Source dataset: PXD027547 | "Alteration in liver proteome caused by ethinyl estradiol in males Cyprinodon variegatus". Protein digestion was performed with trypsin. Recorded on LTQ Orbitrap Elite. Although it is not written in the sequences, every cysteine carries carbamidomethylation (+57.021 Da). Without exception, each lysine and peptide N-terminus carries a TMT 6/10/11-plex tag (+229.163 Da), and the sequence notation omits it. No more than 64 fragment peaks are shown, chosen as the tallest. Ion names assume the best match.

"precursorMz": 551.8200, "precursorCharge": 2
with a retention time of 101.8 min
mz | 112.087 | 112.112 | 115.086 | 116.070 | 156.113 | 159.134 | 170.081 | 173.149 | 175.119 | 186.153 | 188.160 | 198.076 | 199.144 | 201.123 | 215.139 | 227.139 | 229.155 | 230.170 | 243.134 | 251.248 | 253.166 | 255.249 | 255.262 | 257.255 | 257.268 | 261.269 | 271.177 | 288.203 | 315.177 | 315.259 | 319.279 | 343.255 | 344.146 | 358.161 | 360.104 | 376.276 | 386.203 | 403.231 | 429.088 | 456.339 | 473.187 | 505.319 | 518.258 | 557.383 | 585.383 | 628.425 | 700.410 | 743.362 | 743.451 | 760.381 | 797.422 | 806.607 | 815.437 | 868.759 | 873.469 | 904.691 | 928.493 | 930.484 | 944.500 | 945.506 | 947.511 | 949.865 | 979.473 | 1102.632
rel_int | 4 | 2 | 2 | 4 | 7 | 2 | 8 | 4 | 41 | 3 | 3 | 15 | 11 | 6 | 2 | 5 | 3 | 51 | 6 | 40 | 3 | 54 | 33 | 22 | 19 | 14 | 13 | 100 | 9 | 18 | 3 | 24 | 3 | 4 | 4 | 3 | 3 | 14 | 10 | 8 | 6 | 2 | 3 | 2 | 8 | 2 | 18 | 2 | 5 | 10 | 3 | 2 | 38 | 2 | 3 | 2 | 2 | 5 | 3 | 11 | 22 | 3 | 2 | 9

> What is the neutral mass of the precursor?
Multiplying (m/z − 1.00728) by 2 gives a neutral mass of 1101.625 Da.

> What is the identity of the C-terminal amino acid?
Arginine, symbol R.

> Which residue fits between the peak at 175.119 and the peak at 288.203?
Gap of 113.084 observed, consistent with residue mass 113.084 for leucine or isoleucine (L/I).

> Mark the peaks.
112.087 = immonium R-NH3; 175.119 = y1+; 215.139 = int. LE-CO; 230.170 = intact tag; 243.134 = int. LE; 271.177 = y2-NH3+; 288.203 = y2+; 315.259 = a1+; 343.255 = b1+; 344.146 = int. DDL; 358.161 = int. LED; 360.104 = int. EDD; 386.203 = y3-NH3+; 403.231 = y3+; 456.339 = b2+; 473.187 = int. LEDD; 518.258 = y4+; 557.383 = a3+; 585.383 = b3+; 700.410 = b4+; 743.362 = y6-NH3+; 760.381 = y6+; 797.422 = b5-H2O+; 815.437 = b5+; 1102.632 = precursor+

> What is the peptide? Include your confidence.
ILEDDLR
Probability correct: 95%

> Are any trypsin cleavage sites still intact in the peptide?
None were missed.

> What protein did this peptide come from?
ATP-binding cassette sub-family E member 1 (A0A3Q2D450), residues 159 to 165; the same sequence is also encoded elsewhere (other genes: 2).

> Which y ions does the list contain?
y1, y2, y3, y4 and y6.

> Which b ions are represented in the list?
b1, b2, b3, b4 and b5.